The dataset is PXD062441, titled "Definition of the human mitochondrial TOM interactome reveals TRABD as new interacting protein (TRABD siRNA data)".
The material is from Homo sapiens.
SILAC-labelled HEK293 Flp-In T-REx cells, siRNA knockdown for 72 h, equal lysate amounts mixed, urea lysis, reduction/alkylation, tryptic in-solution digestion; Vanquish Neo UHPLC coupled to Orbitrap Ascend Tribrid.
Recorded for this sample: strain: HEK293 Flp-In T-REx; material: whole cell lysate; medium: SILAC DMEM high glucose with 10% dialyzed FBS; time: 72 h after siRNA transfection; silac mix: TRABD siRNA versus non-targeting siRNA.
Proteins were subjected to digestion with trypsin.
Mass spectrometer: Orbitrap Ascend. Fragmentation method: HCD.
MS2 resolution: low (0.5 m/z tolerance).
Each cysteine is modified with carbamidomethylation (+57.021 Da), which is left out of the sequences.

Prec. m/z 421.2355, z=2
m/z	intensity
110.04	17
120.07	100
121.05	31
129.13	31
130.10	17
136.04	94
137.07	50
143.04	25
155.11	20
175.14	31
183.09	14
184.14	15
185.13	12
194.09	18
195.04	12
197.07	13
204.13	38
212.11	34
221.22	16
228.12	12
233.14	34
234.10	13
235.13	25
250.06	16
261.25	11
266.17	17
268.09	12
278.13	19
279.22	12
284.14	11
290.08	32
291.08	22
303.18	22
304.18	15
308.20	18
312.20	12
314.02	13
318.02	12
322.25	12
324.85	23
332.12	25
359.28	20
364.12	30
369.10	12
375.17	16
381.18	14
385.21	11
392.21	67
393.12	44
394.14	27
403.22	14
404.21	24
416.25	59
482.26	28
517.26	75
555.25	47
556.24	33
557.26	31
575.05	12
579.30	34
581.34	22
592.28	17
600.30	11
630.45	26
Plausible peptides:
#1 NPITGFGK(+8) | 99%
Modified residues: a heavy SILAC label on K8
Chemical formula: C32[13C]6H60N8[15N]2O11
Calculated monoisotopic mass: 840.4585 Da
Matched intensity: 25%
Bond coverage: 5 of 7
Precursor neutral mass: 840.456 Da
Labelled peaks:
ion	m/z
y1	155.11
y3	359.28
y4	416.25
y5	517.26
y7^2	364.12
b3-NH3	308.20
a2	184.14
b2-H2O or y2-H2O	194.09
y2 or b2	212.11
y6 or b6	630.45
F immonium	120.07